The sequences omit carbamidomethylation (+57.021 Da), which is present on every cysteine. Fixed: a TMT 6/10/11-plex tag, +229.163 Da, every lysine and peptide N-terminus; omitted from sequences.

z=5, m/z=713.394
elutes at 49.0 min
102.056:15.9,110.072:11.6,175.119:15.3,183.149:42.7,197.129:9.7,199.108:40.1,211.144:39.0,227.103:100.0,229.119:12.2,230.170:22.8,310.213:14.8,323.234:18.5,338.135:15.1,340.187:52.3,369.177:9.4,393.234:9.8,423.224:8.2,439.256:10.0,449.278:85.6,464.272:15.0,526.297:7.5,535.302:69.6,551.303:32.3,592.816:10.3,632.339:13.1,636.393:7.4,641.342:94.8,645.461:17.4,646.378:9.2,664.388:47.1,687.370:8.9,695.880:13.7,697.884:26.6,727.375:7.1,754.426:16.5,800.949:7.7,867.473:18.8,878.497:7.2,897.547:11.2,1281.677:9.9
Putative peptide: YASICQQNGIVPIVEPGILPDGDHDLKR
Confidence: 90%
Modified residues: only the fixed ones; Formula: C152[13C]8H258N40[15N]2O47S; Share of listed intensity explained: 85%; Bond coverage: 12 of 27; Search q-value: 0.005; Taxon: Mus musculus; Measured neutral mass: 3561.934 Da; Order taken from the database: C5-G17, G22-D23, H24-D25, L26-K27
Ions assigned: imm E = 102.056, imm H = 110.072, y(1)+ = 175.119, internal-PI-CO = 183.149, internal-VP = 197.129, internal-EP-CO = 199.108, internal-PI = 211.144, internal-EP = 227.103, internal-VE = 229.119, whole tag = 230.170, internal-IVP = 310.213, y(3)++ = 323.234, b(1)+ = 393.234, internal-PIVE = 439.256, y(5)++ = 449.278, b(2)+ = 464.272, y(7)-H2O++ = 526.297, y(7)++ = 535.302, b(3)+ = 551.303, y(8)++ = 592.816, y(9)-H2O++ = 632.339, a(4)+ = 636.393, y(9)++ = 641.342, y(3)+ = 645.461, b(4)-H2O+ = 646.378, b(4)+ = 664.388, y(10)++ = 697.884, y(11)++ = 754.426, y(5)+ = 897.547, y(9)+ = 1281.677

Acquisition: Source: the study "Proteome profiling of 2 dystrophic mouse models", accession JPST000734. Sample organism: Mus musculus. The sample: strain: C57BL/6 background; material: tibialis anterior muscle; health: mixed: healthy and Duchenne muscular dystrophy models; multiplexed genotypes: wild type, mdx, mdx52 (3 mice each); fraction: IEF fraction 48. Proteins were proteolysed with trypsin. Instrument: Q Exactive (fragmentation by HCD).